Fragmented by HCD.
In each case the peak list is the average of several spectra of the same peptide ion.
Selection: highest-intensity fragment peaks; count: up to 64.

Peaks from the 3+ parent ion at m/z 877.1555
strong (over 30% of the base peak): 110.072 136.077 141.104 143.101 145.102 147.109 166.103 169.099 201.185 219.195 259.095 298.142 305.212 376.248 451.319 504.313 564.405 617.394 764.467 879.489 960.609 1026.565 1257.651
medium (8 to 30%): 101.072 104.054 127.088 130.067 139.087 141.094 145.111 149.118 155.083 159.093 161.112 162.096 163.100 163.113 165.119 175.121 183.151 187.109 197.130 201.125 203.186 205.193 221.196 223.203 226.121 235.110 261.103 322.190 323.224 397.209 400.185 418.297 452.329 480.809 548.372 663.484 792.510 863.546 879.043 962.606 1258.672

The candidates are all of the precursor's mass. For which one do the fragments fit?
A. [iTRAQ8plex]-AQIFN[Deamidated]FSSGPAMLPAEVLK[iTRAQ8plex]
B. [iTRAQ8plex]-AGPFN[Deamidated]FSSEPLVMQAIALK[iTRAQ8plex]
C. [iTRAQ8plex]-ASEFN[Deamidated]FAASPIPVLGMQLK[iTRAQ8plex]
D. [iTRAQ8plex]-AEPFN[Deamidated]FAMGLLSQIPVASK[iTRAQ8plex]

A, that is, [iTRAQ8plex]-AQIFN[Deamidated]FSSGPAMLPAEVLK[iTRAQ8plex].

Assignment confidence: firm, 99%
Fragment matches:
- 101.072: immonium Q
- 104.054: immonium M
- 226.121: internal GPA
- 298.142: internal PAE
- 305.212: whole tag
- 376.248: b1
- 397.209: internal PAEV
- 451.319: y1
- 452.329: y1 isotope
- 480.809: y6 2+
- 504.313: b2
- 564.405: y2
- 617.394: b3
- 663.484: y3
- 764.467: b4
- 792.510: y4
- 863.546: y5
- 879.489: b5
- 960.609: y6
- 1026.565: b6
- 1257.651: b9
- 1258.672: b9 isotope